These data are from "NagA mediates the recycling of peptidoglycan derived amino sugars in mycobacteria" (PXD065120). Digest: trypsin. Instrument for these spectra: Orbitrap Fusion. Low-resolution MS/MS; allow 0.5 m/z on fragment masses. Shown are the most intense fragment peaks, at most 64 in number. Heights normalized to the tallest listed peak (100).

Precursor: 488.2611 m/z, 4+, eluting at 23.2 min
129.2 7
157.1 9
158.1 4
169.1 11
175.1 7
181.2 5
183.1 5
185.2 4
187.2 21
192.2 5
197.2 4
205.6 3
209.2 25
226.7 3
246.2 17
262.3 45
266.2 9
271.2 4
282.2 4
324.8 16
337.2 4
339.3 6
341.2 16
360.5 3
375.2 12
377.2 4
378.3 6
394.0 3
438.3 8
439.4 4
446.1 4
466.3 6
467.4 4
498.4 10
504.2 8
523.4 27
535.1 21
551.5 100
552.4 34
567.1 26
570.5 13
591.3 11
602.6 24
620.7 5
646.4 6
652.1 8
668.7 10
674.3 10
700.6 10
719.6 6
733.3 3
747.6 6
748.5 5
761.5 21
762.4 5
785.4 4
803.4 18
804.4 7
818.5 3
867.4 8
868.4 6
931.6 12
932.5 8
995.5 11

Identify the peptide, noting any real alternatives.
ALRPLPVAHKEM[Oxidation]SEEAR
Match probability: 99%

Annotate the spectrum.
175.1: y1, 246.2: y2, 375.2: y3, 504.2: y4, 591.3: y5, 867.4: y7, 995.5: y8, 498.4: y8^2, 567.1: y9^2, 602.6: y10^2, 652.1: y11^2, 700.6: y12^2, 185.2: b2, 341.2: b3, 438.3: b4, 551.5: b5, 324.8: b6^2, 747.6: b7, 818.5: b8, 523.4: a5, 157.1: y1-18 or a2, 552.4: b5+i